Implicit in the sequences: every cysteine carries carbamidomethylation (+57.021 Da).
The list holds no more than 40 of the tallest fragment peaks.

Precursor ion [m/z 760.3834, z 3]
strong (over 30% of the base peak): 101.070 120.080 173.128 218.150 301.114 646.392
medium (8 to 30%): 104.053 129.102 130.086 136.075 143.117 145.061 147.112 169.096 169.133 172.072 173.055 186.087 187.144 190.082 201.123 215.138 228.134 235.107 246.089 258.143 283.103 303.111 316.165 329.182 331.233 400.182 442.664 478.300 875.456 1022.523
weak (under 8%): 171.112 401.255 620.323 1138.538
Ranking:
1) DGQVITLNMGIDFNDPAFIAK (confident)
Chemical formula: C102H159N25O32S
Error: -0.9 ppm
Explained intensity: 80%
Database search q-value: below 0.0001
Precursor neutral mass: 2278.128 Da
Stretches of unproven order: D1-G2, I5-D12, N14-D15, P16-A17
What each peak is: 301.114 b3 | 646.392 y6 | 120.080 Imm-F | 101.070 Imm-Q | 218.150 y2 | 400.182 b4 | 129.102 y1-H2O | 173.055 b2 | 316.165 int. PAF | 147.112 y1 | 283.103 b3-H2O | 201.123 y2-NH3 | 187.144 int. IT-CO | 169.096 int. PA | 186.087 int. GQ | 331.233 y3 | 215.138 int. IT | 143.117 int. GI-CO | 130.086 y1-NH3 | 478.300 y4 | 875.456 y8 | 104.053 Imm-M | 246.089 int. NM | 228.134 int. QV | 145.061 a2 | 303.111 int. NMG | 1022.523 y9 | 329.182 int. TLN | 171.112 int. GI

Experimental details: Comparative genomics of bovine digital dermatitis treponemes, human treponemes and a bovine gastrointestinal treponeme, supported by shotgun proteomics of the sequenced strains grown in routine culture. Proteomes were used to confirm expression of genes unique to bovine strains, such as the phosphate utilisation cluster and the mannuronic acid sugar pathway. Experimental condition: material: cell pellet. Enzyme: trypsin. Data were collected on Q Exactive.